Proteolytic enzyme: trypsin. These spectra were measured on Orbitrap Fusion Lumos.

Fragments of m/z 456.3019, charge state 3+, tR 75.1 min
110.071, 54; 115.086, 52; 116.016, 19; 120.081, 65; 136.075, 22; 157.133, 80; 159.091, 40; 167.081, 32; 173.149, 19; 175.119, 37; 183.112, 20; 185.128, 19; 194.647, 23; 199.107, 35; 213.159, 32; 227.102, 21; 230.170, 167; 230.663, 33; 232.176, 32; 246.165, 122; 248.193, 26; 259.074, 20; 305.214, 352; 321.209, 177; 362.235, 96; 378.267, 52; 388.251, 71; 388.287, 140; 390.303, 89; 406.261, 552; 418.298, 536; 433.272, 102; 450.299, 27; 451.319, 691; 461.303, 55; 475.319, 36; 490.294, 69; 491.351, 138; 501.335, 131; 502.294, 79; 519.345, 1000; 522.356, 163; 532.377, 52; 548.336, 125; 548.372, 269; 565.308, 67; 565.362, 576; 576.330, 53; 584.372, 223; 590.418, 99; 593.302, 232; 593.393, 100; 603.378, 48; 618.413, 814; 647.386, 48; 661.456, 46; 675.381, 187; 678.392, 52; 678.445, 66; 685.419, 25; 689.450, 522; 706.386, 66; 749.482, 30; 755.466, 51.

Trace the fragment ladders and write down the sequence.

A neutral mass of 1365.884 Da follows from the precursor at m/z 456.3019 with charge 3+.

y-ion ladder, read starting at the C-terminus, from H2O plus a proton (19.018):
y1 451.319: +432.301 = K(+304.21)
y2 565.362: +114.043 = N
y3 678.445: +113.083 = L/I
y4 749.482: +71.037 = A
Subtract the last y ion from the whole peptide (MH+): 617.41 = an unread stretch

We read the b series from the N-terminus, starting from a proton (1.007):
b1 406.261: +405.254 = T with the terminal +304.21
b2 519.345: +113.084 = L/I
b3 618.413: +99.068 = V
b4 689.450: +71.037 = A
From the final b ion to the full peptide (MH+, water subtracted): 659.43 = an unread stretch

The sequence assigned to this spectrum is [TMTpro]-TIVAINK[TMTpro], and its computed mass is 1365.884 Da. The ladders do not distinguish L from I.

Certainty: 0.99
Explained peaks:
y1: 451.319
y2: 565.362
y3: 678.445
y4: 749.482
b1: 406.261
b2: 519.345
b3: 618.413
b4: 689.450
y2-NH3: 548.336
b2-H2O: 501.335
a1: 378.267
a2: 491.351
a3: 590.418
a4: 661.456
parent-H2O^3+: 450.299
int AI-CO: 157.133
int AI: 185.128
int IV: 213.159
intact tag: 305.214